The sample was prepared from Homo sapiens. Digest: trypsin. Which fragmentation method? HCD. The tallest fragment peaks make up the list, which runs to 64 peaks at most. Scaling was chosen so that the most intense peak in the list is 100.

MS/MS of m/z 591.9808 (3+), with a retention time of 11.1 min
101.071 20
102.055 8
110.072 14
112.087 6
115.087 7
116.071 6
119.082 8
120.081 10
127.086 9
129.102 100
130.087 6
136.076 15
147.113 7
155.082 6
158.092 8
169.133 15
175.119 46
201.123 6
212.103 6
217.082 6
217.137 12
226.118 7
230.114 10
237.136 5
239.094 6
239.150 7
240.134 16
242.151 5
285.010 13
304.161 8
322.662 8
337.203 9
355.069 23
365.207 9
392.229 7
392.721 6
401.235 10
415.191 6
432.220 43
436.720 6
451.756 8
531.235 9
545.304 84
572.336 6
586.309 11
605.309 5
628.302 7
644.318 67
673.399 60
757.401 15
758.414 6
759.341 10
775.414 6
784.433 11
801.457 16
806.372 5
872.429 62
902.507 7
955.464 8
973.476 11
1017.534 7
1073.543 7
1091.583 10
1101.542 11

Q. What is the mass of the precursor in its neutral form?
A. 1772.921 Da. Working: subtract the proton mass 1.00728 from the m/z, then multiply by 3.

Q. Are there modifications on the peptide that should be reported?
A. No, nothing to report.

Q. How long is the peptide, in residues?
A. 14 amino acid residues.

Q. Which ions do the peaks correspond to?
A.
175.119 y1
304.161 y2
432.220 y3
545.304 y4
673.399 y5
337.203 y5^2
801.457 y6
902.507 y7
451.756 y7^2
1017.534 y8
401.235 b3
201.123 b3^2
644.318 b5
322.662 b5^2
757.401 b6
872.429 b7
436.720 b7^2
973.476 b8
1101.542 b9
158.092 y1-NH3
415.191 y3-NH3
784.433 y6-NH3
392.229 y6-H2O^2
392.721 y6-NH3^2
955.464 b8-H2O
217.137 a2
1073.543 a9
586.309 parent-NH3^3
212.103 int TQ-H2O
217.082 int DT
230.114 int TQ
242.151 int IQ
531.235 int MRQD
101.071 immonium Q
102.055 immonium E
112.087 immonium R-NH3

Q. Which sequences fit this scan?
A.
  LMRQDIDTQKIQER (confidence 0.99)

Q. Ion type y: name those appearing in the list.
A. y1, y2, y3, y4, y5, y6, y7 and y8.

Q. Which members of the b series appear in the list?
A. b3, b5, b6, b7, b8 and b9.